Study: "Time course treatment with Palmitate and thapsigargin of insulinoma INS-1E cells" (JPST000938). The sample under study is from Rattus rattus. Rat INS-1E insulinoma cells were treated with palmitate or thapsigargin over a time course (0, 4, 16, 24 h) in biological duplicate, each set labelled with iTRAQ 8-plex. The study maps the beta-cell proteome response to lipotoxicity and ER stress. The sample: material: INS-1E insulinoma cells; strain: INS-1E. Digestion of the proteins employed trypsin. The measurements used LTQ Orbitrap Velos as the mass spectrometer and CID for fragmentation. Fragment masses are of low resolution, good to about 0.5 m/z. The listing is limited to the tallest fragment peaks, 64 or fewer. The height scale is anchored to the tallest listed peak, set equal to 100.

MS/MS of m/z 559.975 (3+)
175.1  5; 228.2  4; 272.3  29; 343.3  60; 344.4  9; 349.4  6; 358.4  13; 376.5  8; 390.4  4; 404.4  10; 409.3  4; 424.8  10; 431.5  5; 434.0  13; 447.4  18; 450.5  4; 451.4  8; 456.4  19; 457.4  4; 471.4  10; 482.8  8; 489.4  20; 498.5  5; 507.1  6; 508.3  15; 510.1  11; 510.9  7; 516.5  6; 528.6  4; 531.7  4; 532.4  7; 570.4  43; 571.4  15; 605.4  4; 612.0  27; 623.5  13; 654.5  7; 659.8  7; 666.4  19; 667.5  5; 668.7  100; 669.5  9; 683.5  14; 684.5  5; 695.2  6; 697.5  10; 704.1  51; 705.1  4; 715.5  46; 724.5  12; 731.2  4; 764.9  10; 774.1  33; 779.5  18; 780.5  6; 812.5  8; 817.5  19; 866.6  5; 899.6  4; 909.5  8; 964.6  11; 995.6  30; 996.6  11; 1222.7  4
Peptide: [iTRAQ8plex]-VDM[Oxidation]LSEINIAPR, 0.99
Molecular formula: C65[13C]7H124N19[15N]O23S; Intensity explained: 59%; Cleavages seen: 10 of 11; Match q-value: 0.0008; Neutral mass: 1676.903 Da
Annotated peaks: 175.1 -> y1 | 272.3 -> y2 | 343.3 -> y3 | 404.4 -> b1 | 434.0 -> b5++ | 450.5 -> y8++ | 456.4 -> y4 | 457.4 -> y4 isotope | 489.4 -> b6-H2O++ | 507.1 -> y9++ | 570.4 -> y5 | 571.4 -> y5 isotope | 612.0 -> b8++ | 666.4 -> b3 | 667.5 -> b3 isotope | 668.7 -> b9++ | 683.5 -> y6 | 684.5 -> y6 isotope | 704.1 -> b10++ | 779.5 -> b4 | 780.5 -> b4 isotope | 812.5 -> y7 | 866.6 -> b5 | 899.6 -> y8 | 995.6 -> b6 | 996.6 -> b6 isotope | 1222.7 -> b8